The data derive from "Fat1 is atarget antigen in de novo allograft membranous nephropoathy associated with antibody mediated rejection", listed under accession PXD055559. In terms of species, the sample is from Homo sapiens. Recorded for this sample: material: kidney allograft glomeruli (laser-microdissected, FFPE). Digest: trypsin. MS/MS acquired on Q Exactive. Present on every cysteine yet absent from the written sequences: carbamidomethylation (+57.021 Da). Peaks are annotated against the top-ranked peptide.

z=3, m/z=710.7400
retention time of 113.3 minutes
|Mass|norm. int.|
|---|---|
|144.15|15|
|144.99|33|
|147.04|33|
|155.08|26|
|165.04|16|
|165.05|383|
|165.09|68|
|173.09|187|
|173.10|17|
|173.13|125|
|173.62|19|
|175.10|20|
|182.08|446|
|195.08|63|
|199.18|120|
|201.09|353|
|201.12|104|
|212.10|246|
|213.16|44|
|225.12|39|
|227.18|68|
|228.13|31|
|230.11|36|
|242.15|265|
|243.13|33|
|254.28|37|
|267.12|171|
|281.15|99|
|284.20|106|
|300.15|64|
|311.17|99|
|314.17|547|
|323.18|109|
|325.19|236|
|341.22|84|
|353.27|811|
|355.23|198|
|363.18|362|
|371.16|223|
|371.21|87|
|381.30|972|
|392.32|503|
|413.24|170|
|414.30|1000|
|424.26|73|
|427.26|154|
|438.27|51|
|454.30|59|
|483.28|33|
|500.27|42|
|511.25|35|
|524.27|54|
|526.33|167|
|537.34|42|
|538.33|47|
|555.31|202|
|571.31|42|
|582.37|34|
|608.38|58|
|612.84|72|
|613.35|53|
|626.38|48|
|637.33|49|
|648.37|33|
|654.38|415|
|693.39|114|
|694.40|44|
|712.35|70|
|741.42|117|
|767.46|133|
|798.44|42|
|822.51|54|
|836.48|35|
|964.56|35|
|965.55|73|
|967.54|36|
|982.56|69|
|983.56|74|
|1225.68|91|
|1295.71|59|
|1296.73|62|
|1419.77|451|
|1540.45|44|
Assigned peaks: y1 +Y at 182.08 | y2 +V at 281.15 | b2 +AE at 201.09 | b3 +L at 314.17 | b4 +L at 427.26 | b5 +Q at 555.31 | b6 +V at 654.38 | b7 +L at 767.46 | b9 +QS at 982.56 | b12 +LEA at 1295.71 | a2 at 173.09 | a6 at 626.38 | AVL internal at 284.20 | EAV internal at 300.15 | LQV internal at 341.22 | LLQ internal at 355.23 | LEAV internal at 413.24 | LLQV internal at 454.30 | b9 isotope at 983.56
Plausible peptides:
#1 AELLQVLQSLEAVLIQTVY - confident
PTMs: none; Molecular formula: C98H164N22O30; Monoisotopic mass: 2129.1984 Da; Error: -0.1 ppm; Bond coverage: 10 of 18; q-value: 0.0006; Protein: Basement membrane-specific heparan sulfate proteoglycan core protein (HSPG2, P98160); Protein positions: 680-698; Organism: Homo sapiens; Precursor neutral mass: 2129.198 Da; Cleavage: one end was not made by the enzyme